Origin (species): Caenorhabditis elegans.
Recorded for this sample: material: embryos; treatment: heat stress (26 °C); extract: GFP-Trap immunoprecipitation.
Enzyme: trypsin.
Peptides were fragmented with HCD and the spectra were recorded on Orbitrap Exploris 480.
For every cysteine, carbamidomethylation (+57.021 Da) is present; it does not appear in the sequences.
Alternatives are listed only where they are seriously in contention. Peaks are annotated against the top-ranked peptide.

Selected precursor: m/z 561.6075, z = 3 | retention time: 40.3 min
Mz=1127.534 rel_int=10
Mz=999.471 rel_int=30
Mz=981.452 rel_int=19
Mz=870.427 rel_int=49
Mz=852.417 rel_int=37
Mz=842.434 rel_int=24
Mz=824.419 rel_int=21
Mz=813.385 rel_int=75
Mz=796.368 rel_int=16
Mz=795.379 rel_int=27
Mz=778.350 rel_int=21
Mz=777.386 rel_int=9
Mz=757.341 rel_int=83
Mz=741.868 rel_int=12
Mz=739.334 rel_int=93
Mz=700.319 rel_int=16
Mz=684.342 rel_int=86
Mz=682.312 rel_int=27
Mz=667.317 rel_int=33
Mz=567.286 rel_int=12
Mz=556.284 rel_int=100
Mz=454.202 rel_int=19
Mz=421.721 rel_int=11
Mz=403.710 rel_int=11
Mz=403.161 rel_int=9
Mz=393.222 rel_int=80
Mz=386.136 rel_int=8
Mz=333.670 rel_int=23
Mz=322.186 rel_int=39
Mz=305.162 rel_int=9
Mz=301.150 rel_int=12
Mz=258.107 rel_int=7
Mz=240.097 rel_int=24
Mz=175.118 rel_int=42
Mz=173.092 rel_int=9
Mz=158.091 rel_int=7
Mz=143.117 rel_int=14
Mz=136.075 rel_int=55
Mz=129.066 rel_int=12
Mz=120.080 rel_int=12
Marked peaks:
m/z 175.12: y1 +R
m/z 322.19: y2 +F
m/z 393.22: y3 +A
m/z 556.28: y4 +Y
m/z 684.34: y5 +Q
m/z 813.39: y6 +E
m/z 741.87: y12(2+)
m/z 777.39: y13(2+) +A
m/z 700.32: b6
m/z 757.34: b7 +G
m/z 870.43: b8 +I
m/z 999.47: b9 +E
m/z 1127.53: b10 +Q
m/z 158.09: y1-NH3
m/z 305.16: y2-NH3
m/z 667.32: y5-NH3
m/z 795.38: y6-H2O
m/z 454.20: b4-H2O
m/z 567.29: b5-H2O
m/z 682.31: b6-H2O
m/z 739.33: b7-H2O
m/z 852.42: b8-H2O
m/z 981.45: b9-H2O
m/z 173.09: a2
m/z 842.43: a8
m/z 240.10: internal EQ-H2O
m/z 258.11: internal EQ
m/z 120.08: immonium F
m/z 136.08: immonium Y
Candidates:
1) EADRIDGIEQYAFR (0.99)
Measured neutral mass: 1681.801 Da